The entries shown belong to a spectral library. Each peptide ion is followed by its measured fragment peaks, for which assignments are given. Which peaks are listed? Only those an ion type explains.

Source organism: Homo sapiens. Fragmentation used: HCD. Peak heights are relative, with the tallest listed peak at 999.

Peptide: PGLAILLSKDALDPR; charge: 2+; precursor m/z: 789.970
155.082	30	b2+
175.120	58	y1+
255.146	26	y2-NH3+
268.167	60	b3+
272.173	999	y2+
298.214	14	internal-LAI
311.208	40	a4+
339.204	145	b4+
424.293	28	a5+
452.291	96	b5+
537.378	27	a6+
565.373	71	b6+
571.326	26	y5+
650.466	15	a7+
678.460	30	b7+
765.492	14	b8+
893.593	12	b9+
901.478	67	y8+
1008.610	14	b10+
1014.565	59	y9+
1079.656	13	b11+
1127.646	56	y10+
1192.737	14	b12+
1240.739	21	y11+
1307.763	279	b13+
Probability: 99%